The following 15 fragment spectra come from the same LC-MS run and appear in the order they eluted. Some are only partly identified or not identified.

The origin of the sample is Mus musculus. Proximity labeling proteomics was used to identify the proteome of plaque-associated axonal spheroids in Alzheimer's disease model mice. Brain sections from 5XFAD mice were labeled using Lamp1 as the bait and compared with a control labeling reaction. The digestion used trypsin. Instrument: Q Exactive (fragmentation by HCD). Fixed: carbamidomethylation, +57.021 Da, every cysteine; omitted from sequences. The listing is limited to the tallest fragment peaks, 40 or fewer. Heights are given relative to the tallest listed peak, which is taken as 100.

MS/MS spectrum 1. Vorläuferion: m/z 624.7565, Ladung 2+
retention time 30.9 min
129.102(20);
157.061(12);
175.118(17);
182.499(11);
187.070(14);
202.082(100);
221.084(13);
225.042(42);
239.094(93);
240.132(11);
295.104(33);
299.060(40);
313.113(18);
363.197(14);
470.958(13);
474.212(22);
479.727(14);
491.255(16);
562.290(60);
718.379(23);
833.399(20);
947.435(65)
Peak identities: no assignments
Shortlist: no reliable match

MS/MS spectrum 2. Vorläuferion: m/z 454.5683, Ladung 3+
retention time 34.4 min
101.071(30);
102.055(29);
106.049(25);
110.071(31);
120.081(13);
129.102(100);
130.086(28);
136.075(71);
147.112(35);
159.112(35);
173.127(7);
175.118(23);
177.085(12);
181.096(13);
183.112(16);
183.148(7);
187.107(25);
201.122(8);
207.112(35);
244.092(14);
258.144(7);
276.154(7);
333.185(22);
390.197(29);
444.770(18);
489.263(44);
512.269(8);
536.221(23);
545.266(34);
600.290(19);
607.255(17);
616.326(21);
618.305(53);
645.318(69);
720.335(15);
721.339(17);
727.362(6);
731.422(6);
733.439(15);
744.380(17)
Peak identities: no assignments
Shortlist: no reliable match

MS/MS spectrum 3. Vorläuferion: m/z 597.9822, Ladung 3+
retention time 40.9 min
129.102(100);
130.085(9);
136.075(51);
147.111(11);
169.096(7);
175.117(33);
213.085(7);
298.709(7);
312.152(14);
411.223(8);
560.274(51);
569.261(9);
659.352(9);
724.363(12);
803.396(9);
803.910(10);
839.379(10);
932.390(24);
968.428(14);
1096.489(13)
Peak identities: no assignments
Shortlist: not identified

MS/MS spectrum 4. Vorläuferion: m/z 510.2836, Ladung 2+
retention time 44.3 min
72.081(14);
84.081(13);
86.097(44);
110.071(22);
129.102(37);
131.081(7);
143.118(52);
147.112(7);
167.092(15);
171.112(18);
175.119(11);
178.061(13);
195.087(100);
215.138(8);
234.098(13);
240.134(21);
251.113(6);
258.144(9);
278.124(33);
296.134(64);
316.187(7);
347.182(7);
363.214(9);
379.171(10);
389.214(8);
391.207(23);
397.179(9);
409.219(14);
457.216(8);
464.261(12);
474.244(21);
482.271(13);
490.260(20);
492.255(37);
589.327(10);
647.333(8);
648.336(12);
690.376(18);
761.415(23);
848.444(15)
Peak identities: no assignments
Shortlist: no confident match
Seems to contain ions of: GLSATVTGGQK, charge 2, m/z 509.78; its peaks: 147.112 y1 | 171.112 b2 | 258.144 b3 | 389.214 y4 | 490.260 y5 | 589.327 y6 | 690.376 y7 | 761.415 y8 | 848.444 y9

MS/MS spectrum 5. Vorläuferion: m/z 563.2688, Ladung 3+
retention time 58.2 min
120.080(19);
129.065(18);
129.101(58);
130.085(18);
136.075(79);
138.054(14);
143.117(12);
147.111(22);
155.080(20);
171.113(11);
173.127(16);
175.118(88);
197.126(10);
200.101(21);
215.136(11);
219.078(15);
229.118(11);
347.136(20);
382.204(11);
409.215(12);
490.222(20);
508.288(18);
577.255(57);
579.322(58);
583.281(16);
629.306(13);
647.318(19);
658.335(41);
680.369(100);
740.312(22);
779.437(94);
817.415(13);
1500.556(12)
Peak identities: no assignments
Shortlist: no confident match

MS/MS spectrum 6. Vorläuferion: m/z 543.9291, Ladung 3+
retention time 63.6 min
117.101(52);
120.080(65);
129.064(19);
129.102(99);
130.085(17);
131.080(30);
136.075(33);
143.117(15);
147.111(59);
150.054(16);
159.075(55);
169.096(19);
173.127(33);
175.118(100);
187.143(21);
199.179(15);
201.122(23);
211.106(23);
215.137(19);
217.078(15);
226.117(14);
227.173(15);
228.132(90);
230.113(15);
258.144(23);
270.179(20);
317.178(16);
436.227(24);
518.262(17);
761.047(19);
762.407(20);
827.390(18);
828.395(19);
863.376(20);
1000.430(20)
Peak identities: no assignments
Shortlist: no reliable match

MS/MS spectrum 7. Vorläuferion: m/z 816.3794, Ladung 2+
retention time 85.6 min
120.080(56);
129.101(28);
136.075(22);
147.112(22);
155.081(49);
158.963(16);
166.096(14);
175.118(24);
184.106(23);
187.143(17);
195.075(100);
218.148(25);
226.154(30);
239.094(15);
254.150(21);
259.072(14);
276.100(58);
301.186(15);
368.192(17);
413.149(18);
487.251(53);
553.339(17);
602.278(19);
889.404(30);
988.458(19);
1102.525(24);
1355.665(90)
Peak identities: no assignments
Shortlist: not identified

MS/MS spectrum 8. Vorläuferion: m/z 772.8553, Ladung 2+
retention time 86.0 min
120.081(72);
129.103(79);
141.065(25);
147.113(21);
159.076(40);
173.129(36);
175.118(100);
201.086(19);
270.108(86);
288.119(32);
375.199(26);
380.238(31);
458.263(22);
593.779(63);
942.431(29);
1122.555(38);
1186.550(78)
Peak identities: 147.113 y1 +K | 375.199 y3 +NN | 942.431 y8 | 1186.550 y10 +PF | 593.779 y10^2 | 159.076 b2 +GT | 288.119 b3 +E | 129.103 y1-H2O | 1122.555 y10-CH4SO | 141.065 b2-H2O | 270.108 b3-H2O | 201.086 int EA | 120.081 immonium F
Shortlist:
1. GTEAPFSGM(+15.99)YLNNK, 90%
Chemical formula: C67H101N17O23S | Share of listed intensity explained: 76% | Stretches of unproven order: G1-T2, P5-F6, S7-L11

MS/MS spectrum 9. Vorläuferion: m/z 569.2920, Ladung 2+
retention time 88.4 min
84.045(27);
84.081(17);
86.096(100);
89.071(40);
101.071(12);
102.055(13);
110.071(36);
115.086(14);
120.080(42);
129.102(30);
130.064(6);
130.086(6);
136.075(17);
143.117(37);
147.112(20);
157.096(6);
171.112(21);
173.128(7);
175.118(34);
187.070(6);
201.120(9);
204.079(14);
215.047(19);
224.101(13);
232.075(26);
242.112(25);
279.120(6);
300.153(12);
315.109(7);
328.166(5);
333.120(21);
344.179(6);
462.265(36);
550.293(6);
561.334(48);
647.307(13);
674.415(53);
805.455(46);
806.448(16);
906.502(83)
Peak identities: no assignments
Shortlist: no reliable match

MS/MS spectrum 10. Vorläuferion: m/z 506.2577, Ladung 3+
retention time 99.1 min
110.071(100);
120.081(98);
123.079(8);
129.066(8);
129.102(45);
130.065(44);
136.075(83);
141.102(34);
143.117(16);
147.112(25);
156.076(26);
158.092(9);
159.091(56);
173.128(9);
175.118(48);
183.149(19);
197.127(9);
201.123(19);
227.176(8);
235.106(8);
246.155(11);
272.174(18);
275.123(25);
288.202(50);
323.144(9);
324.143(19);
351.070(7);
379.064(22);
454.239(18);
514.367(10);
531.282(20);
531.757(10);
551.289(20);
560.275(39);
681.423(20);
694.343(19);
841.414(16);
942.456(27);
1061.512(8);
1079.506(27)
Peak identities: no assignments
Shortlist: no peptide assigned

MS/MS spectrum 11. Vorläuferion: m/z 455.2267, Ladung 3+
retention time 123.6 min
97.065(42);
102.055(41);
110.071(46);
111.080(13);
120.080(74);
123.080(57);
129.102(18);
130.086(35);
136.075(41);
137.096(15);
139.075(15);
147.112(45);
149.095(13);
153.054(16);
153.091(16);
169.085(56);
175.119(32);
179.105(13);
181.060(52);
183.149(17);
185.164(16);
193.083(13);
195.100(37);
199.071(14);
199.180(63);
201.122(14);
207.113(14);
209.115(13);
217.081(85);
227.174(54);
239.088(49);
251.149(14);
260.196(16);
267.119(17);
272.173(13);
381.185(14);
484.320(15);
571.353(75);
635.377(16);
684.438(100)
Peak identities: no assignments
Shortlist: no confident match

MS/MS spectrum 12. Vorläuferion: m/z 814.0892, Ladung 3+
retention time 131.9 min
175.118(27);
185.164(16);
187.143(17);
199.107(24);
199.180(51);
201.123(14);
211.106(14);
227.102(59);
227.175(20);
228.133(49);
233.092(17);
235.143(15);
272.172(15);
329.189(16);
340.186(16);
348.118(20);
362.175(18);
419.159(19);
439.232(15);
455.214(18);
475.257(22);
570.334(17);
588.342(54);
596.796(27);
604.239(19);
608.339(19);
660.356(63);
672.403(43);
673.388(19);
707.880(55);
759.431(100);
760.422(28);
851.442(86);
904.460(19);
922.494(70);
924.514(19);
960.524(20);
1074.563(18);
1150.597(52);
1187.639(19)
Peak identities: 187.143 y3^2 +ILK | 672.403 y7 | 759.431 y8 +S | 922.494 y9 +Y | 1150.597 y11 +EV | 227.175 b2 +II | 475.257 b4 +TM(+15.99) | 588.342 b5 +L | 570.334 b5-H2O | 199.180 a2 | 362.175 int ITM(+15.99) | 419.159 int PSSM(+15.99) | 604.239 int PSSM(+15.99)NA
Shortlist:
1. IITM(+15.99)LPSSM(+15.99)NAVEVYSGANGILK, 90%
Chemical formula: C106H178N26O35S2 | Share of listed intensity explained: 41% | Stretches of unproven order: T3-M4, P6-V12, E13-V14, G17-G20, I21-K23

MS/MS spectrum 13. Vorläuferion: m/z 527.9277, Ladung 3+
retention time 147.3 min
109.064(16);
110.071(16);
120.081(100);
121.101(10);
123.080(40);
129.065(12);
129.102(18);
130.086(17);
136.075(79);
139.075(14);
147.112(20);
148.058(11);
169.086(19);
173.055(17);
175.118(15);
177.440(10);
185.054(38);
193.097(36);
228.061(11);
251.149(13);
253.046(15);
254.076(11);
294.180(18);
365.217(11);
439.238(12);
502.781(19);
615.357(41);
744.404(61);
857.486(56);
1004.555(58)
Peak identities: no assignments
Shortlist: unknown

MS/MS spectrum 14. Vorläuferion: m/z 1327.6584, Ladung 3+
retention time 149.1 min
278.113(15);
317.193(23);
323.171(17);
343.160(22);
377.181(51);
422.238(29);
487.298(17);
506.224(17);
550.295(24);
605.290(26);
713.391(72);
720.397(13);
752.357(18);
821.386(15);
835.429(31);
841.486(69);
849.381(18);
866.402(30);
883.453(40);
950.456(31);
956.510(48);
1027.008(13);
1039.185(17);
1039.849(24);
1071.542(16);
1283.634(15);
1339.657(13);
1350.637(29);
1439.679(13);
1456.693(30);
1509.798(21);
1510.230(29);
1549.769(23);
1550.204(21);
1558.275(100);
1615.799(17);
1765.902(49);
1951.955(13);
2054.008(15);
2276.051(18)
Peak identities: 317.193 y3 +AAR | 487.298 y5 +AV | 713.391 y7 +PE | 841.486 y8 +K | 956.510 y9 +D | 1071.542 y10 +D | 1456.693 y13 +QQE | 1765.902 y16 +PLV | 883.453 y16^2 | 1951.955 y18 +GE | 1027.008 y19^2 +T | 1283.634 y24^2 | 1558.275 y29^2 | 377.181 b3 +VYN | 605.290 b5 +LD | 752.357 b6 +F | 866.402 b7 +N | 1439.679 y13-NH3 | 1549.769 y29-NH3^2 | 849.381 b7-NH3 | 278.113 int YN | 323.171 int PPQ | 343.160 int NLD | 422.238 int PPQV | 506.224 int YNLD | 550.295 int PPQVQ
Shortlist:
1. VYNLDFNPPQVQGIDDITGEPLVQQEDDKPEAVAAR, 90%
Chemical formula: C174H270N46O61 | Share of listed intensity explained: 73% | Stretches of unproven order: V1-N3, L4-D5, P8-Q12, G13-I17, G19-E20, P21-V23, Q24-E26, P30-E31, A32-V33, A34-R36

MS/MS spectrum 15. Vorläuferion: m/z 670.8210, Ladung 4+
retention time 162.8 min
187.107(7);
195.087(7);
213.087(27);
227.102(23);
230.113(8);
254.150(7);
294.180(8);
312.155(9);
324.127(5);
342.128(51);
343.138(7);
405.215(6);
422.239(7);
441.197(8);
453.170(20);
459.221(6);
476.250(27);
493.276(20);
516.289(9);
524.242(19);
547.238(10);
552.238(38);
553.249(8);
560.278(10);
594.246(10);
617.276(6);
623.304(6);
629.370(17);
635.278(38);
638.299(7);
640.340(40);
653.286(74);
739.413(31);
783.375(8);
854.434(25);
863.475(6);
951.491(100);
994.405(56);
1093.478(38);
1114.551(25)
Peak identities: 294.180 y2 +FK | 422.239 y3 +Q | 493.276 y4 +A | 640.340 y5 +F | 739.413 y6 +V | 854.434 y7 +D | 951.491 y8 +P | 476.250 y8^2 | 1114.551 y9 +Y | 623.304 y10^2 +M | 195.087 b2 +HG | 324.127 b3 +E | 453.170 b4 +E | 552.238 b5 +V | 653.286 b6 +T | 994.405 b9 +PED | 1093.478 b10 +V | 547.238 b10^2 | 405.215 y3-NH3 | 635.278 b6-H2O | 638.299 b12-H2O^2 | 524.242 a5 | 213.087 int PD | 227.102 int PE | 230.113 int SAA | 312.155 int PDV | 342.128 int PED | 441.197 int PEDV | 459.221 int PDVF
Shortlist:
1. HGEEVTPEDVLSAAMYPDVFAQFK, 99%
Chemical formula: C121H178N28O39S | Share of listed intensity explained: 89% | Stretches of unproven order: H1-G2, P7-D9, L11-A14, F23-K24